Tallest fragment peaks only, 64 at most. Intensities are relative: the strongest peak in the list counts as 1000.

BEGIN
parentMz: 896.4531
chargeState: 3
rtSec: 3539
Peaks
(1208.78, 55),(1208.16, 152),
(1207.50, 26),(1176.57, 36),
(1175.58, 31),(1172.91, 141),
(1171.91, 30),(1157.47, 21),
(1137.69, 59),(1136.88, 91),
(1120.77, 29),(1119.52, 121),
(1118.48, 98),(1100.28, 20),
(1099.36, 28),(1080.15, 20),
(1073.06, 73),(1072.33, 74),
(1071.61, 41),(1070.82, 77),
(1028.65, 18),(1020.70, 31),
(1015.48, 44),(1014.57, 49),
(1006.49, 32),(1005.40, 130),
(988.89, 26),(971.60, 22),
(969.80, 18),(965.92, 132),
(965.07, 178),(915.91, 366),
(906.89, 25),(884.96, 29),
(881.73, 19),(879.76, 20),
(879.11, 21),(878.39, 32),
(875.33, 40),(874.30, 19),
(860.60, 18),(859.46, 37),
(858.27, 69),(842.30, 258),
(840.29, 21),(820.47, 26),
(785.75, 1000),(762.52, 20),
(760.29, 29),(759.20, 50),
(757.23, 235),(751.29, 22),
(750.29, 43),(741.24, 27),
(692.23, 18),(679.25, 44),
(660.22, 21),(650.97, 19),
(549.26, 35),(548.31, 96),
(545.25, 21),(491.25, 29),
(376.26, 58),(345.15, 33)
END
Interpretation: C[+57.0215]LAAEDVVFIGPDTHAIQAMGDK[+229.1629]
Confidence in the match: 0.99
Mods: carbamidomethylation on C1 and a TMT 6/10/11-plex tag on K23 | Elemental formula: C114[13C]4H188N29[15N]O37S2 | Calculated monoisotopic mass: 2686.3298 Da | Matched intensity: 67% | Bonds covered: 16 of 22 | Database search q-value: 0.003 | Taxon: Homo sapiens | Measured neutral mass: 2686.337 Da | Order not fixed by the main ion series: C1-L2, P12-I17
Fragment annotation: y1 = 376.26, y2 = 491.25, y3 = 548.31, y4 = 679.25, y5 = 750.29, y6 = 878.39, y12(2+) = 757.23, y13(2+) = 785.75, y14(2+) = 842.30, y15(2+) = 915.91, y16(2+) = 965.07, y17(2+) = 1014.57, y19(2+) = 1136.88, y21(2+) = 1207.50, b3 = 345.15, b5 = 545.25, b6 = 660.22, b7 = 759.20, b8 = 858.27, b9 = 1005.40, b10 = 1118.48, b11 = 1175.58, b7-H2O = 741.24, b11-H2O = 1157.47, y3 13C = 549.26, y5 13C = 751.29, b7 13C = 760.29, b8 13C = 859.46, b9 13C = 1006.49

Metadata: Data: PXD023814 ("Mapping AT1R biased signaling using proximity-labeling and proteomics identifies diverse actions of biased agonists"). Sample source (organism): Homo sapiens. The sample: material: cells (streptavidin-enriched proximity-labeled proteins); genotype: doxycycline-inducible AT1R-APEX overexpression; extract: biotin-streptavidin enrichment; method: TMT multiplexed labeling, Orbitrap. The protease used was trypsin. Ion dissociation was performed by CID. The fragment scans are low resolution (about ±0.5 m/z).